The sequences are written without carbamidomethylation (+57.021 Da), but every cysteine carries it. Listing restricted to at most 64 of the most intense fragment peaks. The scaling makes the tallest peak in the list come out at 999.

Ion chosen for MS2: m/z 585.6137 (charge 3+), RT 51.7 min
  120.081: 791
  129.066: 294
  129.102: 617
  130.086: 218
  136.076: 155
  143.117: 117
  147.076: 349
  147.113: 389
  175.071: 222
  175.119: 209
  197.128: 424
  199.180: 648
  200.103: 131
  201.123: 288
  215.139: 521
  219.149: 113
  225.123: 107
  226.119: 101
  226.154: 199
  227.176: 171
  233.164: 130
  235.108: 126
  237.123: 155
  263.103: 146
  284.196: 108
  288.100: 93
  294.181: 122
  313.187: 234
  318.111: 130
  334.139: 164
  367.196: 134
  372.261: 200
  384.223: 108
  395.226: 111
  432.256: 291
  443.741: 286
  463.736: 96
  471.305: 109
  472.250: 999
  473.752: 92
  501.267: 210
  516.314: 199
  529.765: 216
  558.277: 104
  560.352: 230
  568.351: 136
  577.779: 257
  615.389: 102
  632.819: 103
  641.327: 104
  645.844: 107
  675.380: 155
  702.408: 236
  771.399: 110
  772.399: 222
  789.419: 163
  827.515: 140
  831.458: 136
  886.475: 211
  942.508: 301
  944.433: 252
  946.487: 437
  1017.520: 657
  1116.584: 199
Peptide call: SSMADFVADESVGSPKK
Confidence: 0.99
Modified residues: none
Molecular formula: C74H119N19O28S
Error: +0.0 ppm
Bonds covered: 10 of 16
From protein: RNA polymerase sigma factor (Ferpe_0098, H9U9R7)
Residues: 271-287
Species: Fervidobacterium pennivorans
Measured neutral mass: 1753.819 Da
Fragment annotation:
  120.081: 791 = imm(F)
  129.066: 294 = ?
  129.102: 617 = y1-H2O
  130.086: 218 = y1-NH3
  136.076: 155 = ?
  143.117: 117 = ?
  147.076: 349 = a2
  147.113: 389 = y1
  175.071: 222 = b2
  175.119: 209 = ?
  197.128: 424 = ?
  199.180: 648 = ?
  200.103: 131 = ?
  201.123: 288 = ?
  215.139: 521 = ?
  219.149: 113 = ?
  225.123: 107 = ?
  226.119: 101 = ?
  226.154: 199 = ?
  227.176: 171 = ?
  233.164: 130 = ?
  235.108: 126 = ?
  237.123: 155 = ?
  263.103: 146 = ?
  284.196: 108 = ?
  288.100: 93 = b3-H2O
  294.181: 122 = ?
  313.187: 234 = SPK internal
  318.111: 130 = MAD internal
  334.139: 164 = ADF internal
  367.196: 134 = ?
  372.261: 200 = y3
  384.223: 108 = ?
  395.226: 111 = ?
  432.256: 291 = ?
  443.741: 286 = ?
  463.736: 96 = ?
  471.305: 109 = ?
  472.250: 999 = ?
  473.752: 92 = y9^2
  501.267: 210 = ?
  516.314: 199 = y5
  529.765: 216 = ?
  558.277: 104 = ?
  560.352: 230 = ?
  568.351: 136 = ?
  577.779: 257 = ?
  615.389: 102 = y6
  632.819: 103 = ?
  641.327: 104 = ?
  645.844: 107 = ?
  675.380: 155 = ?
  702.408: 236 = y7
  771.399: 110 = ?
  772.399: 222 = ?
  789.419: 163 = ?
  827.515: 140 = ?
  831.458: 136 = y8
  886.475: 211 = ?
  942.508: 301 = ?
  944.433: 252 = ?
  946.487: 437 = y9
  1017.520: 657 = y10
  1116.584: 199 = y11

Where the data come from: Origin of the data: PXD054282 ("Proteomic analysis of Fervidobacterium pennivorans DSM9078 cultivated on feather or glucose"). Sample source (organism): Fervidobacterium pennivorans DSM 9078. Sample conditions: strain: DSM 9078; genome: CP003260. Protease used: trypsin. Source instrument: Orbitrap Exploris 480.